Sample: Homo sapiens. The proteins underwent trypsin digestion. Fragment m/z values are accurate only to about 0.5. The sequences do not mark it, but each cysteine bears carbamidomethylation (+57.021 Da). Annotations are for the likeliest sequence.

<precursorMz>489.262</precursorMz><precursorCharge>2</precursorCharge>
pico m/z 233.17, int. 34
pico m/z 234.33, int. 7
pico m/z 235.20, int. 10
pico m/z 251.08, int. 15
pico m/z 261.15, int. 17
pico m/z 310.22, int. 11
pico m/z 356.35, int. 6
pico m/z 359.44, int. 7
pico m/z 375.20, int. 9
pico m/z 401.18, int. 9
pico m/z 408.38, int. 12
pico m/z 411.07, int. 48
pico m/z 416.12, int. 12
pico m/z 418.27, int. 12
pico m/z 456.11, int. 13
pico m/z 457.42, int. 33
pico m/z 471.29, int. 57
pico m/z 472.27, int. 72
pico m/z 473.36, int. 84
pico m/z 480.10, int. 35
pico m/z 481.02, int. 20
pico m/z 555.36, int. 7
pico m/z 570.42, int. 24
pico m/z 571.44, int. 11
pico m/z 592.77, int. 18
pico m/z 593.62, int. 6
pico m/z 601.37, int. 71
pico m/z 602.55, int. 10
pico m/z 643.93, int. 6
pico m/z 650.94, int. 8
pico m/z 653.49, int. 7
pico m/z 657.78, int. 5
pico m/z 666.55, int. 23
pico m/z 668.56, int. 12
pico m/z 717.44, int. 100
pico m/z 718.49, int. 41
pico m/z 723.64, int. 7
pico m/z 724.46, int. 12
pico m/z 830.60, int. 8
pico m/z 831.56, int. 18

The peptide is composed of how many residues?
A total of 7 residues.

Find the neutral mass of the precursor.
Subtract 1.00728 from the m/z and multiply the result by 2: 976.509 Da.

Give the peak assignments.
310.22 [y2 +YK] | 570.42 [y4 +FI] | 717.44 [y5 +M[Oxidation]] | 359.44 [y5^2] | 830.60 [y6 +L] | 416.12 [y6^2] | 261.15 [b2 +FL] | 408.38 [b3 +M[Oxidation]] | 555.36 [b4 +F] | 668.56 [b5 +I] | 831.56 [b6 +Y] | 233.17 [a2] | 480.10 [parent-H2O^2] | 571.44 [y4 isotope] | 718.49 [y5 isotope]

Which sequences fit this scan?
  FLM[Oxidation]FIYK, 99%

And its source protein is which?
DENN domain-containing protein 4C (DENND4C, Q5VZ89), residues 328 to 334.

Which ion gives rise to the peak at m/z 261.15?
m/z 261.15 corresponds to b2, i.e. the first 2 residues (FL), charge 1+.

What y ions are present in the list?
y2, y4, y5 and y6.